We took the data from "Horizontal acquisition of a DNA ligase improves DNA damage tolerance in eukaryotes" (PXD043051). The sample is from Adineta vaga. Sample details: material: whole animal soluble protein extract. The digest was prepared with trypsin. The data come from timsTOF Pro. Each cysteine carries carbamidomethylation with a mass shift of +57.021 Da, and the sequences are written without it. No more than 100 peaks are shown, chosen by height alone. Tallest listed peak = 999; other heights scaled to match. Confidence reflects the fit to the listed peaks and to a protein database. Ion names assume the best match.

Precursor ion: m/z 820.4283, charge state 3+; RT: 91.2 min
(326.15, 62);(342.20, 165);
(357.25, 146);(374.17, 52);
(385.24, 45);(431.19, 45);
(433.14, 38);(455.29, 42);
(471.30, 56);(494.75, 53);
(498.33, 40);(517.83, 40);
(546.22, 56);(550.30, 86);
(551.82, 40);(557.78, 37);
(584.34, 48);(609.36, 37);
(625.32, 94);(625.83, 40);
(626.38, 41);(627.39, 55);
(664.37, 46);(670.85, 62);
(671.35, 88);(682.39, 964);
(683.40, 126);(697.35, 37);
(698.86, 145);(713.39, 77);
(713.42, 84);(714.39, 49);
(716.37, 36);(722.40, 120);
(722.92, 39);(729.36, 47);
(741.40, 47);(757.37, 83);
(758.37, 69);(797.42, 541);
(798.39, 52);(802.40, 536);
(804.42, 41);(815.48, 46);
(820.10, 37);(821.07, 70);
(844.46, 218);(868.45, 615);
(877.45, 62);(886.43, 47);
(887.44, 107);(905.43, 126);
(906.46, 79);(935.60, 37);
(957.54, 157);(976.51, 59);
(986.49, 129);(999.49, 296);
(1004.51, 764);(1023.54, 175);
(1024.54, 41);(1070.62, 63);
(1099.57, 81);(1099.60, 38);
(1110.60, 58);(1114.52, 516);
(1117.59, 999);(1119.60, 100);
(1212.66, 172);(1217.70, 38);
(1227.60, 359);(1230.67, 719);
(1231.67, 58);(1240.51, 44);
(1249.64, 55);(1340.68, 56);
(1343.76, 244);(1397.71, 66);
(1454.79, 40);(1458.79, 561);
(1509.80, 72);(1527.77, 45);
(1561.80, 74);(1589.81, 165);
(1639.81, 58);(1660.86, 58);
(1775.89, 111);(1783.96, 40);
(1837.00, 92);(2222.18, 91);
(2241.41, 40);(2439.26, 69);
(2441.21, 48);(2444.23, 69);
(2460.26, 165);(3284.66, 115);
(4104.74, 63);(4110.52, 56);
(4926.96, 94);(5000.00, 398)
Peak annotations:
mz,ion
326.15,internal NNP
342.20,internal IID
357.25,y3
431.19,internal IDMA
433.14,internal DMAD
455.29,internal IIID
471.30,y4
550.30,b10-H2O++
905.43,b8
976.51,a9
986.49,b9-H2O
1004.51,b9
1099.57,b10-H2O
1117.59,b10
1212.66,b11-H2O
1230.67,b11
1231.67,b11 M+1
1343.76,b12
1458.79,b13
1589.81,b14
1660.86,b15
1775.89,b16
Sequence: EKVNDTAFVIIIDMADVNNPIK
ID confidence: 0.90
Could also be: none in contention
Monoisotopic mass: 2458.2778 Da; Precursor error: -6.0 ppm; Explained intensity: 35%; Bond coverage: 11 of 21; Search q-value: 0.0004; Measured neutral mass: 2458.263 Da; Residues the ladder does not order: E1-F8, V17-N18, P20-K22